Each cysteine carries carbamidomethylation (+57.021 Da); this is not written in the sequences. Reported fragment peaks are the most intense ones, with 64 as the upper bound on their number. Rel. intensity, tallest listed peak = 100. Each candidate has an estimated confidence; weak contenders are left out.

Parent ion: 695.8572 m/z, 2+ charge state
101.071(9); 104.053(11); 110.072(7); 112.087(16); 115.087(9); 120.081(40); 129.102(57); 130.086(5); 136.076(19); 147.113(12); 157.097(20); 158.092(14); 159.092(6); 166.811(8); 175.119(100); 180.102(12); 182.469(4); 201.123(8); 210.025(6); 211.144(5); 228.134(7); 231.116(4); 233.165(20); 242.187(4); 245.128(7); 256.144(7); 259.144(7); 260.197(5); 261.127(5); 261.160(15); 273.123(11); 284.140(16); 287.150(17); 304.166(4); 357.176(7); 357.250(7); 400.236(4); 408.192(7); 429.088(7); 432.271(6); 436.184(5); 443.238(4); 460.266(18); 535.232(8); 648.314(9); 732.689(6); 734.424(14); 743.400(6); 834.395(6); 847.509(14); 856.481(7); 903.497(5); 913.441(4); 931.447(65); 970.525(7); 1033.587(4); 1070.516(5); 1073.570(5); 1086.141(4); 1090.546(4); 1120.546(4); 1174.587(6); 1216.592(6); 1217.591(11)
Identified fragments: 104.053 is imm(M), 112.087 is imm(R-NH3), 120.081 is imm(F), 129.102 is a1+, 157.097 is b1+, 158.092 is y1-NH3+, 159.092 is imm(W), 175.119 is y1+, 228.134 is int(LN), 256.144 is int(PW-CO), 273.123 is y2-NH3+, 284.140 is int(PW), 304.166 is b2+, 432.271 is a3+, 443.238 is b3-NH3+, 460.266 is b3+, 535.232 is y4+, 648.314 is y5+, 743.400 is b5+, 834.395 is y6+, 856.481 is b6+, 913.441 is y7-H2O+, 931.447 is y7+, 970.525 is b7+, 1070.516 is y8-NH3+, 1216.592 is b9+, 1217.591 is y9-NH3+
ID: (+43.01)-LFRPWLNMDR (prob. 0.99)
Chemical formula: C63H95N19O15S
Explained intensity: 62%
Backbone bonds with an ion: 8 of 9
Taxon: Homo sapiens

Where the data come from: Material from Homo sapiens was analysed. Sample conditions: clinical group: histologically normal; time: adult; material: CD4+ T cells; extract: basic reversed-phase peptide fractionation; method: basic reversed-phase fractionation, LTQ Orbitrap Velos; fraction: 04. Cleavage enzyme: trypsin. Fragment ions were generated by HCD.